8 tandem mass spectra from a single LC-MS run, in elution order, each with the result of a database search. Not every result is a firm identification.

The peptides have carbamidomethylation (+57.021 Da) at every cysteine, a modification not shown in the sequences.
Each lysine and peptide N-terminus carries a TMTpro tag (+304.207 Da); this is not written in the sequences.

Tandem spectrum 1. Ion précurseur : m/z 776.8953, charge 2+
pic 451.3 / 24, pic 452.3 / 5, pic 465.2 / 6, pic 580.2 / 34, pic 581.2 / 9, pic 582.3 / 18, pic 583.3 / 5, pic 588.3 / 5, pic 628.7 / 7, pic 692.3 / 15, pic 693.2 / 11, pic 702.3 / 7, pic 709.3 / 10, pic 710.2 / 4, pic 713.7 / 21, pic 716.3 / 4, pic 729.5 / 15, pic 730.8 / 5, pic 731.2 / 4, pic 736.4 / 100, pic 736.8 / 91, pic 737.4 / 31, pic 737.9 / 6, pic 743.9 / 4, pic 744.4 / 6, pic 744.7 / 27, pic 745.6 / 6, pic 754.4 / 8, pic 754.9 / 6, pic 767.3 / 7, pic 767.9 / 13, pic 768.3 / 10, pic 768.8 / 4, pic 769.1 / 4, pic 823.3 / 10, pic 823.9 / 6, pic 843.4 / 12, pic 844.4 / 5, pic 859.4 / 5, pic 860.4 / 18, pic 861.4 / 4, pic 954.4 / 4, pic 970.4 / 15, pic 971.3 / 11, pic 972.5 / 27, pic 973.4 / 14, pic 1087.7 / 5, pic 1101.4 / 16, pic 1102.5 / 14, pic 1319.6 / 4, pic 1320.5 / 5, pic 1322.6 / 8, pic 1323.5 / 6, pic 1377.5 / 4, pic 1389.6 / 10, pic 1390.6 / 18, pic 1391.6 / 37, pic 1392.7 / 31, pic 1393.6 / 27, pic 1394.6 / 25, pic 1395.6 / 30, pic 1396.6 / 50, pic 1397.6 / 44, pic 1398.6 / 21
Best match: CDENFMK via the M+1 peak
Confidence in the match: secure
Calculated monoisotopic mass: 1550.7718 Da | Stretches of unproven order: none
Assignments:
pic 451.3 / 24 [y1], pic 452.3 / 5 [y1 iso1], pic 465.2 / 6 [b1], pic 580.2 / 34 [b2], pic 581.2 / 9 [b2 iso1], pic 582.3 / 18 [y2], pic 583.3 / 5 [y2 iso1], pic 588.3 / 5 [n/a], pic 628.7 / 7 [n/a], pic 692.3 / 15 [n/a], pic 693.2 / 11 [n/a], pic 702.3 / 7 [n/a], pic 709.3 / 10 [b3], pic 710.2 / 4 [b3 iso1], pic 713.7 / 21 [n/a], pic 716.3 / 4 [n/a], pic 729.5 / 15 [y3], pic 730.8 / 5 [n/a], pic 731.2 / 4 [n/a], pic 736.4 / 100 [n/a], pic 736.8 / 91 [n/a], pic 737.4 / 31 [n/a], pic 737.9 / 6 [n/a], pic 743.9 / 4 [n/a], pic 744.4 / 6 [n/a], pic 744.7 / 27 [n/a], pic 745.6 / 6 [n/a], pic 754.4 / 8 [n/a], pic 754.9 / 6 [n/a], pic 767.3 / 7 [prec-H2O^2+], pic 767.9 / 13 [n/a], pic 768.3 / 10 [prec-NH3^2+], pic 768.8 / 4 [n/a], pic 769.1 / 4 [n/a], pic 823.3 / 10 [b4], pic 823.9 / 6 [n/a], pic 843.4 / 12 [y4], pic 844.4 / 5 [y4 iso1], pic 859.4 / 5 [n/a], pic 860.4 / 18 [n/a], pic 861.4 / 4 [n/a], pic 954.4 / 4 [y5-H2O], pic 970.4 / 15 [b5], pic 971.3 / 11 [b5 iso1], pic 972.5 / 27 [y5], pic 973.4 / 14 [y5 iso1], pic 1087.7 / 5 [n/a], pic 1101.4 / 16 [b6], pic 1102.5 / 14 [n/a], pic 1319.6 / 4 [n/a], pic 1320.5 / 5 [n/a], pic 1322.6 / 8 [n/a], pic 1323.5 / 6 [n/a], pic 1377.5 / 4 [n/a], pic 1389.6 / 10 [n/a], pic 1390.6 / 18 [n/a], pic 1391.6 / 37 [n/a], pic 1392.7 / 31 [n/a], pic 1393.6 / 27 [n/a], pic 1394.6 / 25 [n/a], pic 1395.6 / 30 [n/a], pic 1396.6 / 50 [n/a], pic 1397.6 / 44 [n/a], pic 1398.6 / 21 [n/a]

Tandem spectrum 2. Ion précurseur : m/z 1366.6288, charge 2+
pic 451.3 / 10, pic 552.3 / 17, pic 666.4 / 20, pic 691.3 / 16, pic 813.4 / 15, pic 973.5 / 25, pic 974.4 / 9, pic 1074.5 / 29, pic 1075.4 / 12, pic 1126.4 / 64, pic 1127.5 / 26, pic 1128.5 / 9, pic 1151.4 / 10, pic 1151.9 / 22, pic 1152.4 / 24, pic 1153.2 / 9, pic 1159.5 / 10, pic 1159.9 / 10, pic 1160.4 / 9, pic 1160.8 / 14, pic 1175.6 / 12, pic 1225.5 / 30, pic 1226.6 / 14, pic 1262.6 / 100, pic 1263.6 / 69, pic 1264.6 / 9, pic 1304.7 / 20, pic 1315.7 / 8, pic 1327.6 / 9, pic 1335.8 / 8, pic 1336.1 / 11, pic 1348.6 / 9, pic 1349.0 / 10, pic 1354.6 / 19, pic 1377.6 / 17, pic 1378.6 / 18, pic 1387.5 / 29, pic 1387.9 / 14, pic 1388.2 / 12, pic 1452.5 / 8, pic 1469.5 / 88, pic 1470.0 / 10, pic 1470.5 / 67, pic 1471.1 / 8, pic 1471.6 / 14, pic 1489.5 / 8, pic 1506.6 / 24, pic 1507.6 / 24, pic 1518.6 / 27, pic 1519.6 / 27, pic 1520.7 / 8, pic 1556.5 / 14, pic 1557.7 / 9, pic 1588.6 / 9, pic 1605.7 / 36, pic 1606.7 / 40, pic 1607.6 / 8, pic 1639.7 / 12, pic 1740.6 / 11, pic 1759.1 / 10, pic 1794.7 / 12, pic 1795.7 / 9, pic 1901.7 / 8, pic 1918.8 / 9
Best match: SLGECCDVEDSTTCFNTK via the M+1 peak
Confidence in the match: secure
Calculated monoisotopic mass: 2730.2432 Da | Stretches of unproven order: S1-E4, C5-D7
Assignments:
pic 451.3 / 10 [y1], pic 552.3 / 17 [y2], pic 666.4 / 20 [y3], pic 691.3 / 16 [b4], pic 813.4 / 15 [y4], pic 973.5 / 25 [y5], pic 974.4 / 9 [y5 iso1], pic 1074.5 / 29 [y6], pic 1075.4 / 12 [y6 iso1], pic 1126.4 / 64 [b7], pic 1127.5 / 26 [b7 iso1], pic 1128.5 / 9 [n/a], pic 1151.4 / 10 [n/a], pic 1151.9 / 22 [n/a], pic 1152.4 / 24 [n/a], pic 1153.2 / 9 [n/a], pic 1159.5 / 10 [n/a], pic 1159.9 / 10 [n/a], pic 1160.4 / 9 [n/a], pic 1160.8 / 14 [n/a], pic 1175.6 / 12 [y7], pic 1225.5 / 30 [b8], pic 1226.6 / 14 [b8 iso1], pic 1262.6 / 100 [y8], pic 1263.6 / 69 [y8 iso1], pic 1264.6 / 9 [n/a], pic 1304.7 / 20 [n/a], pic 1315.7 / 8 [n/a], pic 1327.6 / 9 [n/a], pic 1335.8 / 8 [n/a], pic 1336.1 / 11 [n/a], pic 1348.6 / 9 [n/a], pic 1349.0 / 10 [n/a], pic 1354.6 / 19 [b9], pic 1377.6 / 17 [y9], pic 1378.6 / 18 [y9 iso1], pic 1387.5 / 29 [n/a], pic 1387.9 / 14 [n/a], pic 1388.2 / 12 [n/a], pic 1452.5 / 8 [b10-NH3], pic 1469.5 / 88 [b10], pic 1470.0 / 10 [n/a], pic 1470.5 / 67 [n/a], pic 1471.1 / 8 [n/a], pic 1471.6 / 14 [n/a], pic 1489.5 / 8 [y10-NH3], pic 1506.6 / 24 [y10], pic 1507.6 / 24 [y10 iso1], pic 1518.6 / 27 [n/a], pic 1519.6 / 27 [n/a], pic 1520.7 / 8 [n/a], pic 1556.5 / 14 [b11], pic 1557.7 / 9 [b11 iso1], pic 1588.6 / 9 [n/a], pic 1605.7 / 36 [y11], pic 1606.7 / 40 [y11 iso1], pic 1607.6 / 8 [n/a], pic 1639.7 / 12 [b12-H2O], pic 1740.6 / 11 [b13-H2O], pic 1759.1 / 10 [n/a], pic 1794.7 / 12 [n/a], pic 1795.7 / 9 [n/a], pic 1901.7 / 8 [n/a], pic 1918.8 / 9 [b14]

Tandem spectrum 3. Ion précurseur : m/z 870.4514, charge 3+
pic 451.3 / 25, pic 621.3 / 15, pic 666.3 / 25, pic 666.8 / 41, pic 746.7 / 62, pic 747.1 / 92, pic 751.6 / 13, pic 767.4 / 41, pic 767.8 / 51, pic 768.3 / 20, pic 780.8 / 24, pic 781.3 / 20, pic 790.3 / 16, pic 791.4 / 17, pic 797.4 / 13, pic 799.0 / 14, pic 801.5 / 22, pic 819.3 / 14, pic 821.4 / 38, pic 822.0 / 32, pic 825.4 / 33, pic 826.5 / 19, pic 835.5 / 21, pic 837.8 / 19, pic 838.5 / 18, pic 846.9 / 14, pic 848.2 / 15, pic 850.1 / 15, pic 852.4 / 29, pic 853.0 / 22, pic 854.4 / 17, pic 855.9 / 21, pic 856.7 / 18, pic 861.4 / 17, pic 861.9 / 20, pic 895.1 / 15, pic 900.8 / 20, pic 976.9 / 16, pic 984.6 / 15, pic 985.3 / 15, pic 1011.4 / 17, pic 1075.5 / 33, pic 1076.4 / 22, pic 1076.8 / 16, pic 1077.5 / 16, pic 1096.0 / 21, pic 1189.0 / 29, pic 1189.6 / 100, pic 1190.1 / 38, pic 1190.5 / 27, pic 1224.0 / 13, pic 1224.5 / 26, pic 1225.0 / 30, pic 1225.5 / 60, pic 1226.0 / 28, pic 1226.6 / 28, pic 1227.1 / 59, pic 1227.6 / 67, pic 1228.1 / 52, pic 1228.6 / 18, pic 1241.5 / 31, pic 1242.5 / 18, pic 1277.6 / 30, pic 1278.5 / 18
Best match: DLQELGDSDKYFIEDGR via the M+1 peak
Confidence in the match: uncertain
Assignments:
pic 451.3 / 25 [n/a], pic 621.3 / 15 [n/a], pic 666.3 / 25 [n/a], pic 666.8 / 41 [y8^2+], pic 746.7 / 62 [n/a], pic 747.1 / 92 [n/a], pic 751.6 / 13 [n/a], pic 767.4 / 41 [n/a], pic 767.8 / 51 [y10^2+], pic 768.3 / 20 [n/a], pic 780.8 / 24 [n/a], pic 781.3 / 20 [n/a], pic 790.3 / 16 [b4], pic 791.4 / 17 [n/a], pic 797.4 / 13 [n/a], pic 799.0 / 14 [n/a], pic 801.5 / 22 [n/a], pic 819.3 / 14 [n/a], pic 821.4 / 38 [n/a], pic 822.0 / 32 [n/a], pic 825.4 / 33 [y11^2+], pic 826.5 / 19 [n/a], pic 835.5 / 21 [n/a], pic 837.8 / 19 [n/a], pic 838.5 / 18 [n/a], pic 846.9 / 14 [n/a], pic 848.2 / 15 [n/a], pic 850.1 / 15 [n/a], pic 852.4 / 29 [n/a], pic 853.0 / 22 [n/a], pic 854.4 / 17 [n/a], pic 855.9 / 21 [b10^2+], pic 856.7 / 18 [n/a], pic 861.4 / 17 [n/a], pic 861.9 / 20 [n/a], pic 895.1 / 15 [n/a], pic 900.8 / 20 [n/a], pic 976.9 / 16 [n/a], pic 984.6 / 15 [n/a], pic 985.3 / 15 [n/a], pic 1011.4 / 17 [n/a], pic 1075.5 / 33 [b7], pic 1076.4 / 22 [b7 iso1], pic 1076.8 / 16 [n/a], pic 1077.5 / 16 [n/a], pic 1096.0 / 21 [n/a], pic 1189.0 / 29 [b15^2+], pic 1189.6 / 100 [n/a], pic 1190.1 / 38 [n/a], pic 1190.5 / 27 [n/a], pic 1224.0 / 13 [n/a], pic 1224.5 / 26 [n/a], pic 1225.0 / 30 [n/a], pic 1225.5 / 60 [n/a], pic 1226.0 / 28 [n/a], pic 1226.6 / 28 [n/a], pic 1227.1 / 59 [n/a], pic 1227.6 / 67 [n/a], pic 1228.1 / 52 [n/a], pic 1228.6 / 18 [n/a], pic 1241.5 / 31 [n/a], pic 1242.5 / 18 [n/a], pic 1277.6 / 30 [b9], pic 1278.5 / 18 [b9 iso1]

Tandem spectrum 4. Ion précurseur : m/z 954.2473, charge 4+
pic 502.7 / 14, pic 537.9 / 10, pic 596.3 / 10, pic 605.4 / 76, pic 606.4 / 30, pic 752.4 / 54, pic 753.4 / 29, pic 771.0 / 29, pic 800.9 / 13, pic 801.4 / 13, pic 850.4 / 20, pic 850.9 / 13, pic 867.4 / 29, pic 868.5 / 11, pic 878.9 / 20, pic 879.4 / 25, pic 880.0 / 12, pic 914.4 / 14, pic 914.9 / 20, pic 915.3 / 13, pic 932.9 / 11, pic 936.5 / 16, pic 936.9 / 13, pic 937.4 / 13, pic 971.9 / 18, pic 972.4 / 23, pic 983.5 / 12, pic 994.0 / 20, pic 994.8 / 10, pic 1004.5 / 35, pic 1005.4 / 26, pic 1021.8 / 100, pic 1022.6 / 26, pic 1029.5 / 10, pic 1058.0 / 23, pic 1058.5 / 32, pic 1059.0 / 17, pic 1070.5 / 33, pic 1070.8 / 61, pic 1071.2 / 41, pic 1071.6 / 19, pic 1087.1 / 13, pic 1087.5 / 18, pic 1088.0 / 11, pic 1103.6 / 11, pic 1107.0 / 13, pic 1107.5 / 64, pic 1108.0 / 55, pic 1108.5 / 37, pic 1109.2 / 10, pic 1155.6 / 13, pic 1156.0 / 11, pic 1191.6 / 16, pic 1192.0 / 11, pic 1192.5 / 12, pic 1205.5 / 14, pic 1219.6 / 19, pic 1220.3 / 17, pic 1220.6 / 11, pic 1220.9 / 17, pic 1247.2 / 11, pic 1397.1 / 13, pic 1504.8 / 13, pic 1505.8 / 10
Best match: LESEETVVLEAHDAN[Deamidated]GDVPVTVTVHDFPGK
Confidence in the match: probable
Calculated monoisotopic mass: 3812.9606 Da | Stretches of unproven order: L1-V8, L9-A11, G16-D17, P19-V20, T21-T23, P28-K30
Assignments:
pic 502.7 / 14 [y6^2+], pic 537.9 / 10 [n/a], pic 596.3 / 10 [n/a], pic 605.4 / 76 [y3], pic 606.4 / 30 [n/a], pic 752.4 / 54 [y4], pic 753.4 / 29 [y4 iso1], pic 771.0 / 29 [y19^3+], pic 800.9 / 13 [n/a], pic 801.4 / 13 [n/a], pic 850.4 / 20 [y5-NH3 or y13^2+], pic 850.9 / 13 [n/a], pic 867.4 / 29 [y5], pic 868.5 / 11 [y5 iso1], pic 878.9 / 20 [b13^2+], pic 879.4 / 25 [n/a], pic 880.0 / 12 [n/a], pic 914.4 / 14 [b14^2+], pic 914.9 / 20 [n/a], pic 915.3 / 13 [n/a], pic 932.9 / 11 [n/a], pic 936.5 / 16 [y15^2+], pic 936.9 / 13 [n/a], pic 937.4 / 13 [n/a], pic 971.9 / 18 [n/a], pic 972.4 / 23 [b15^2+], pic 983.5 / 12 [n/a], pic 994.0 / 20 [y16^2+], pic 994.8 / 10 [n/a], pic 1004.5 / 35 [y6], pic 1005.4 / 26 [y6 iso1], pic 1021.8 / 100 [b26^3+], pic 1022.6 / 26 [n/a], pic 1029.5 / 10 [y17^2+], pic 1058.0 / 23 [n/a], pic 1058.5 / 32 [b17^2+], pic 1059.0 / 17 [n/a], pic 1070.5 / 33 [n/a], pic 1070.8 / 61 [b27^3+], pic 1071.2 / 41 [n/a], pic 1071.6 / 19 [n/a], pic 1087.1 / 13 [n/a], pic 1087.5 / 18 [y18^2+], pic 1088.0 / 11 [n/a], pic 1103.6 / 11 [y7], pic 1107.0 / 13 [n/a], pic 1107.5 / 64 [b18^2+], pic 1108.0 / 55 [n/a], pic 1108.5 / 37 [n/a], pic 1109.2 / 10 [n/a], pic 1155.6 / 13 [y19^2+], pic 1156.0 / 11 [n/a], pic 1191.6 / 16 [b8], pic 1192.0 / 11 [n/a], pic 1192.5 / 12 [n/a], pic 1205.5 / 14 [b20^2+], pic 1219.6 / 19 [n/a], pic 1220.3 / 17 [n/a], pic 1220.6 / 11 [n/a], pic 1220.9 / 17 [n/a], pic 1247.2 / 11 [n/a], pic 1397.1 / 13 [n/a], pic 1504.8 / 13 [b11], pic 1505.8 / 10 [b11 iso1]

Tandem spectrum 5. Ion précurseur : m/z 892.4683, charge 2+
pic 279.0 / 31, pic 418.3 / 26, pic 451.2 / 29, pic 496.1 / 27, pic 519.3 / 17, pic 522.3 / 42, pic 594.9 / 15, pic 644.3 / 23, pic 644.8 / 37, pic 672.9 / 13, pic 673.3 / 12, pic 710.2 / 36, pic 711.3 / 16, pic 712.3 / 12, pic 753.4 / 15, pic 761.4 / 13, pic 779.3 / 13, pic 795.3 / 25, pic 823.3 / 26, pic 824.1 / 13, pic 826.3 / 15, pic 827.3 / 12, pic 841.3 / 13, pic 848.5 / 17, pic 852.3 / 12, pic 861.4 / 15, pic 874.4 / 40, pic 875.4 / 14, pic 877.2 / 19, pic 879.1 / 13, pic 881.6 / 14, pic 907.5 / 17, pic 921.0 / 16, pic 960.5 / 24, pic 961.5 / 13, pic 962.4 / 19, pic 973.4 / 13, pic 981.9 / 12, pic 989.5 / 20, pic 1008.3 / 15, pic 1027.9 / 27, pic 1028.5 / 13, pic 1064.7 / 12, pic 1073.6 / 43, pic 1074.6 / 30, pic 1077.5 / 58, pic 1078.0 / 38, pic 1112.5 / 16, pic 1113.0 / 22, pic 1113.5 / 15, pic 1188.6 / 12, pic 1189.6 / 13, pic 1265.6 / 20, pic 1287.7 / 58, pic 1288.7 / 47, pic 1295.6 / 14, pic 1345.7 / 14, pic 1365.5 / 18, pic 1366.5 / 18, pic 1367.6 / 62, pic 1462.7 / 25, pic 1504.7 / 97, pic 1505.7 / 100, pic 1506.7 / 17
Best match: no confident match

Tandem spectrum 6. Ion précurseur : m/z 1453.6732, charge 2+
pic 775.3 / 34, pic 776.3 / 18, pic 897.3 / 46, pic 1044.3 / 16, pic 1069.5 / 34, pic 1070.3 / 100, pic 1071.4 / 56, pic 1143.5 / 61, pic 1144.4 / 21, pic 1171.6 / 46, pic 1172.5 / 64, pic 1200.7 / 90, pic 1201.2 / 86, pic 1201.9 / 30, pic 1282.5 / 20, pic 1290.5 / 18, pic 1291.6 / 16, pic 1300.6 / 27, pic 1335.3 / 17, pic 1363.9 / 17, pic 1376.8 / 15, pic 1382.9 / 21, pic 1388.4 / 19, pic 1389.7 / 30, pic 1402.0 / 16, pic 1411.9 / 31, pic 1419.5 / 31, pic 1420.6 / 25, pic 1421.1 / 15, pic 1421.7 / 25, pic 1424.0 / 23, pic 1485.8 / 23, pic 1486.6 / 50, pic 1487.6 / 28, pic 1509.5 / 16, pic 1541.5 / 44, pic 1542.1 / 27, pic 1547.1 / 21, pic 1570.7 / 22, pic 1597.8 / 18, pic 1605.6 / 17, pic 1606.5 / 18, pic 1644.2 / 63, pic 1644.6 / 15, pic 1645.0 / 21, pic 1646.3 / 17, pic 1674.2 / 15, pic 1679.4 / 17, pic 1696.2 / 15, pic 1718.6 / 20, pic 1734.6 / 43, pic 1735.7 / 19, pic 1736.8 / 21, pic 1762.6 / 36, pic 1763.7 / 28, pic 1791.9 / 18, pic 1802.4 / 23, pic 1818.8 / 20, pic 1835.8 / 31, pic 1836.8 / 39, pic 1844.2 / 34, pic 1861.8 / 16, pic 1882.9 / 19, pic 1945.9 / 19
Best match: TSECDFVFEWETPVVCPDEVR via the M+1 peak
Confidence in the match: probable
Calculated monoisotopic mass: 2904.3271 Da | Stretches of unproven order: T1-D5, P13-V15, C16-R21
Assignments:
pic 775.3 / 34 [y6], pic 776.3 / 18 [y6 iso1], pic 897.3 / 46 [b5], pic 1044.3 / 16 [b6], pic 1069.5 / 34 [n/a], pic 1070.3 / 100 [y9], pic 1071.4 / 56 [y9 iso1], pic 1143.5 / 61 [b7], pic 1144.4 / 21 [b7 iso1], pic 1171.6 / 46 [y10], pic 1172.5 / 64 [n/a], pic 1200.7 / 90 [n/a], pic 1201.2 / 86 [n/a], pic 1201.9 / 30 [n/a], pic 1282.5 / 20 [n/a], pic 1290.5 / 18 [b8], pic 1291.6 / 16 [b8 iso1], pic 1300.6 / 27 [y11], pic 1335.3 / 17 [n/a], pic 1363.9 / 17 [n/a], pic 1376.8 / 15 [n/a], pic 1382.9 / 21 [n/a], pic 1388.4 / 19 [n/a], pic 1389.7 / 30 [n/a], pic 1402.0 / 16 [n/a], pic 1411.9 / 31 [n/a], pic 1419.5 / 31 [b9], pic 1420.6 / 25 [b9 iso1], pic 1421.1 / 15 [n/a], pic 1421.7 / 25 [n/a], pic 1424.0 / 23 [n/a], pic 1485.8 / 23 [n/a], pic 1486.6 / 50 [y12], pic 1487.6 / 28 [y12 iso1], pic 1509.5 / 16 [n/a], pic 1541.5 / 44 [n/a], pic 1542.1 / 27 [n/a], pic 1547.1 / 21 [n/a], pic 1570.7 / 22 [n/a], pic 1597.8 / 18 [n/a], pic 1605.6 / 17 [b10], pic 1606.5 / 18 [b10 iso1], pic 1644.2 / 63 [n/a], pic 1644.6 / 15 [n/a], pic 1645.0 / 21 [n/a], pic 1646.3 / 17 [n/a], pic 1674.2 / 15 [n/a], pic 1679.4 / 17 [n/a], pic 1696.2 / 15 [n/a], pic 1718.6 / 20 [n/a], pic 1734.6 / 43 [b11], pic 1735.7 / 19 [b11 iso1], pic 1736.8 / 21 [n/a], pic 1762.6 / 36 [y14], pic 1763.7 / 28 [y14 iso1], pic 1791.9 / 18 [n/a], pic 1802.4 / 23 [n/a], pic 1818.8 / 20 [n/a], pic 1835.8 / 31 [b12], pic 1836.8 / 39 [b12 iso1], pic 1844.2 / 34 [n/a], pic 1861.8 / 16 [y15], pic 1882.9 / 19 [n/a], pic 1945.9 / 19 [n/a]

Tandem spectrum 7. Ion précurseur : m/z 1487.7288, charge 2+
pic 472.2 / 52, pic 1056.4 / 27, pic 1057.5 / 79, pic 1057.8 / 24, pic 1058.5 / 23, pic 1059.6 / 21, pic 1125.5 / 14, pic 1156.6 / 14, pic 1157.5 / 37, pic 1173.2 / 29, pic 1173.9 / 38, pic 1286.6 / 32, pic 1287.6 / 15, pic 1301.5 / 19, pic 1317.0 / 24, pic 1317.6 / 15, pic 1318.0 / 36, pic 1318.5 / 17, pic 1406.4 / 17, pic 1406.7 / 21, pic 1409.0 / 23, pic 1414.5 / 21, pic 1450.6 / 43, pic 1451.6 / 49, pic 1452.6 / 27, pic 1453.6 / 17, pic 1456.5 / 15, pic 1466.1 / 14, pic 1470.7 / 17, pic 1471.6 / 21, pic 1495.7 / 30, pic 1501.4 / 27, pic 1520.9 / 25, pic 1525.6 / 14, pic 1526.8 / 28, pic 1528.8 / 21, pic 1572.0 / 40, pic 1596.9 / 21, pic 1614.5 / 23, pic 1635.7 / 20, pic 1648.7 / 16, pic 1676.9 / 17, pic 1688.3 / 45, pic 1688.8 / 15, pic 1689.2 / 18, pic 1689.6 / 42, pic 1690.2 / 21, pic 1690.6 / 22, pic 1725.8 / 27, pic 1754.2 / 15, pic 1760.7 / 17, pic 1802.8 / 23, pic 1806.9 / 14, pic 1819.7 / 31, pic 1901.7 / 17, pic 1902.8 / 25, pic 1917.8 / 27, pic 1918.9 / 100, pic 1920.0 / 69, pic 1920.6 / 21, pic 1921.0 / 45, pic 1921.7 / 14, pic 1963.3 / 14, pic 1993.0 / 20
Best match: QEYSEN[Deamidated]NENYIEVPLIFDPVTR
Confidence in the match: uncertain
Other candidates: QEYSENNEN[Deamidated]YIEVPLIFDPVTR - outside chance
The fragments leave the site open.
Assignments (first sequence):
pic 472.2 / 52 [y4], pic 1056.4 / 27 [b6], pic 1057.5 / 79 [y9], pic 1057.8 / 24 [n/a], pic 1058.5 / 23 [n/a], pic 1059.6 / 21 [n/a], pic 1125.5 / 14 [y19^2+], pic 1156.6 / 14 [y10], pic 1157.5 / 37 [n/a], pic 1173.2 / 29 [n/a], pic 1173.9 / 38 [n/a], pic 1286.6 / 32 [n/a], pic 1287.6 / 15 [n/a], pic 1301.5 / 19 [n/a], pic 1317.0 / 24 [n/a], pic 1317.6 / 15 [n/a], pic 1318.0 / 36 [n/a], pic 1318.5 / 17 [n/a], pic 1406.4 / 17 [n/a], pic 1406.7 / 21 [n/a], pic 1409.0 / 23 [n/a], pic 1414.5 / 21 [n/a], pic 1450.6 / 43 [n/a], pic 1451.6 / 49 [n/a], pic 1452.6 / 27 [n/a], pic 1453.6 / 17 [n/a], pic 1456.5 / 15 [n/a], pic 1466.1 / 14 [n/a], pic 1470.7 / 17 [n/a], pic 1471.6 / 21 [n/a], pic 1495.7 / 30 [n/a], pic 1501.4 / 27 [n/a], pic 1520.9 / 25 [n/a], pic 1525.6 / 14 [n/a], pic 1526.8 / 28 [n/a], pic 1528.8 / 21 [n/a], pic 1572.0 / 40 [n/a], pic 1596.9 / 21 [n/a], pic 1614.5 / 23 [n/a], pic 1635.7 / 20 [n/a], pic 1648.7 / 16 [n/a], pic 1676.9 / 17 [n/a], pic 1688.3 / 45 [n/a], pic 1688.8 / 15 [n/a], pic 1689.2 / 18 [n/a], pic 1689.6 / 42 [b11], pic 1690.2 / 21 [n/a], pic 1690.6 / 22 [n/a], pic 1725.8 / 27 [n/a], pic 1754.2 / 15 [n/a], pic 1760.7 / 17 [n/a], pic 1802.8 / 23 [n/a], pic 1806.9 / 14 [n/a], pic 1819.7 / 31 [n/a], pic 1901.7 / 17 [n/a], pic 1902.8 / 25 [n/a], pic 1917.8 / 27 [b13], pic 1918.9 / 100 [y16], pic 1920.0 / 69 [y16 iso1], pic 1920.6 / 21 [n/a], pic 1921.0 / 45 [n/a], pic 1921.7 / 14 [n/a], pic 1963.3 / 14 [n/a], pic 1993.0 / 20 [n/a]

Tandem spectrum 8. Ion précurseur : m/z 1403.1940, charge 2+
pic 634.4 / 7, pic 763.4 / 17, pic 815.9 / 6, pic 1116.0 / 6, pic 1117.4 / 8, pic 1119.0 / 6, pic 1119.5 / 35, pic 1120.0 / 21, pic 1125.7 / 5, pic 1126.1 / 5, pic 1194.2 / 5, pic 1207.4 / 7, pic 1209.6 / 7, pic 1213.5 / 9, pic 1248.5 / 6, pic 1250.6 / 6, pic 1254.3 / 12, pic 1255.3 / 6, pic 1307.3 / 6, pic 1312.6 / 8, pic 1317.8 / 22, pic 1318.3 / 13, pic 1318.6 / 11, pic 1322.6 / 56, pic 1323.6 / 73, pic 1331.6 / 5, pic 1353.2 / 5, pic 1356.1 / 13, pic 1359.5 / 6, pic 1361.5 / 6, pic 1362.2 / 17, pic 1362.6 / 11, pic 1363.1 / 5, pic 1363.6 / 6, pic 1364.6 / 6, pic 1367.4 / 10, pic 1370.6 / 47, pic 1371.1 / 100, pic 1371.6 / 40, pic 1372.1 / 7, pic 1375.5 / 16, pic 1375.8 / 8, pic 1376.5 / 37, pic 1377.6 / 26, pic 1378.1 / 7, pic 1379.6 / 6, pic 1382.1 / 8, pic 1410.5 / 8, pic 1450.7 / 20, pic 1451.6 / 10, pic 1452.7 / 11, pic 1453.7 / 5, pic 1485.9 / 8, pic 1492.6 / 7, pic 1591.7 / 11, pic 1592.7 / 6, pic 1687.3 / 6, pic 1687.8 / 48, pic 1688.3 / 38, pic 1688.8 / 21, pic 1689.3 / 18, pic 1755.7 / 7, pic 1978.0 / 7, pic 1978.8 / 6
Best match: TEVEPFENIEVYNLM[Oxidation]CDLLR via the M+1 peak
Confidence in the match: favoured
Assignments:
pic 634.4 / 7 [b3], pic 763.4 / 17 [b4], pic 815.9 / 6 [n/a], pic 1116.0 / 6 [n/a], pic 1117.4 / 8 [n/a], pic 1119.0 / 6 [n/a], pic 1119.5 / 35 [n/a], pic 1120.0 / 21 [n/a], pic 1125.7 / 5 [n/a], pic 1126.1 / 5 [n/a], pic 1194.2 / 5 [n/a], pic 1207.4 / 7 [n/a], pic 1209.6 / 7 [n/a], pic 1213.5 / 9 [y9], pic 1248.5 / 6 [n/a], pic 1250.6 / 6 [b8], pic 1254.3 / 12 [n/a], pic 1255.3 / 6 [n/a], pic 1307.3 / 6 [n/a], pic 1312.6 / 8 [y10], pic 1317.8 / 22 [n/a], pic 1318.3 / 13 [n/a], pic 1318.6 / 11 [n/a], pic 1322.6 / 56 [n/a], pic 1323.6 / 73 [n/a], pic 1331.6 / 5 [n/a], pic 1353.2 / 5 [n/a], pic 1356.1 / 13 [n/a], pic 1359.5 / 6 [n/a], pic 1361.5 / 6 [n/a], pic 1362.2 / 17 [n/a], pic 1362.6 / 11 [n/a], pic 1363.1 / 5 [n/a], pic 1363.6 / 6 [n/a], pic 1364.6 / 6 [n/a], pic 1367.4 / 10 [n/a], pic 1370.6 / 47 [n/a], pic 1371.1 / 100 [n/a], pic 1371.6 / 40 [n/a], pic 1372.1 / 7 [n/a], pic 1375.5 / 16 [n/a], pic 1375.8 / 8 [n/a], pic 1376.5 / 37 [n/a], pic 1377.6 / 26 [n/a], pic 1378.1 / 7 [n/a], pic 1379.6 / 6 [n/a], pic 1382.1 / 8 [n/a], pic 1410.5 / 8 [n/a], pic 1450.7 / 20 [n/a], pic 1451.6 / 10 [n/a], pic 1452.7 / 11 [n/a], pic 1453.7 / 5 [n/a], pic 1485.9 / 8 [n/a], pic 1492.6 / 7 [b10], pic 1591.7 / 11 [b11], pic 1592.7 / 6 [b11 iso1], pic 1687.3 / 6 [n/a], pic 1687.8 / 48 [n/a], pic 1688.3 / 38 [n/a], pic 1688.8 / 21 [n/a], pic 1689.3 / 18 [n/a], pic 1755.7 / 7 [n/a], pic 1978.0 / 7 [n/a], pic 1978.8 / 6 [n/a]

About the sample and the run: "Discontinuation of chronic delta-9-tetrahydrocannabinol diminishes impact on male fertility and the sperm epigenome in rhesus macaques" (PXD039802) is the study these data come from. The sample material stems from Macaca mulatta. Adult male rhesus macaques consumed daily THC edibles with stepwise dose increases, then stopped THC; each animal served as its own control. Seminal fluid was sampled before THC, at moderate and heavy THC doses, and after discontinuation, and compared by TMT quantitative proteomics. Recorded for this sample: run type: fraction series; material: seminal fluid; mixed conditions: pre-THC, moderate THC, heavy THC and post-discontinuation samples plus pooled reference. Protease used: trypsin. Measured on Orbitrap Fusion. Fragments were measured at unit resolution, so match them within 0.5 m/z.